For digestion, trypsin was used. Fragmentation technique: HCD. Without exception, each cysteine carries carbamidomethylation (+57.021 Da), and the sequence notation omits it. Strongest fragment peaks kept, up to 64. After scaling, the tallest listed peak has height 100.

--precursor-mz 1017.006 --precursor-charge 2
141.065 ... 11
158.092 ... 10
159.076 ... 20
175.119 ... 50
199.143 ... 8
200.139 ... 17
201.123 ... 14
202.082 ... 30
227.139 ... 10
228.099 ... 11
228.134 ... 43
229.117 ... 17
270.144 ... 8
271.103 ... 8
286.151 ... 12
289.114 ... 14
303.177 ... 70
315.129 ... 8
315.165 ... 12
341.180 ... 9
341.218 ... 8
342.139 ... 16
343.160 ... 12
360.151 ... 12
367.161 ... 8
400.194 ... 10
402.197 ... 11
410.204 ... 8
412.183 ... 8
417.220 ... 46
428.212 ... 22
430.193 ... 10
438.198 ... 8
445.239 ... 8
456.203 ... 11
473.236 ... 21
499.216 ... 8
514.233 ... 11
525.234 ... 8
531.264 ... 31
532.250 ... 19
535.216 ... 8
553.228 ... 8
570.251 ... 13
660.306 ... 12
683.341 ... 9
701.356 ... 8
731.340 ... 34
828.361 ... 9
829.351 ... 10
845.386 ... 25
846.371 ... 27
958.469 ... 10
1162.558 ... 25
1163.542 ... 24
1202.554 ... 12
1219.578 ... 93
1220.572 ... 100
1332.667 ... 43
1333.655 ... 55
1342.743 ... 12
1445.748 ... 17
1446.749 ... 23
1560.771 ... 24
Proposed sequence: ASSNLDLLGFGINAENNQR 0.99
Modified residues: none | Chemical formula: C85H137N27O31 | Calculated monoisotopic mass: 2031.9974 Da | Intensity explained: 80% | Bond coverage: 15 of 18 | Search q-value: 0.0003 | Order not fixed by the main ion series: A1-S2, S3-N4, F10-G11
Identified fragments: y1 +R at 175.119; y2 +Q at 303.177; y3 +N at 417.220; y4 +N at 531.264; y5 +E at 660.306; y6 +A at 731.340; y7 +N at 845.386; y8 +I at 958.469; y10 +FG at 1162.558; y11 +G at 1219.578; y12 +L at 1332.667; y13 +L at 1445.748; y14 +D at 1560.771; b2 +AS at 159.076; b4 +SN at 360.151; b5 +L at 473.236; y1-NH3 at 158.092; y2-NH3 at 286.151; y3-NH3 at 400.194; y4-NH3 at 514.233; y7-NH3 at 828.361; y11-NH3 at 1202.554; b2-H2O at 141.065; b3-H2O at 228.099; b4-H2O at 342.139; b5-NH3 at 456.203; b6-H2O at 570.251; b7-H2O at 683.341; a5 at 445.239; internal NL-CO at 200.139; internal LD-CO at 201.123; internal SN at 202.082; internal NL at 228.134; internal LD at 229.117; internal SSN-H2O at 271.103; internal SSN at 289.114; internal NAE at 315.129; internal SNL at 315.165; internal NLD at 343.160; internal SSNL at 402.197; internal INAE at 428.212; internal SNLD at 430.193; y11 isotope at 1220.572; y13 isotope at 1446.749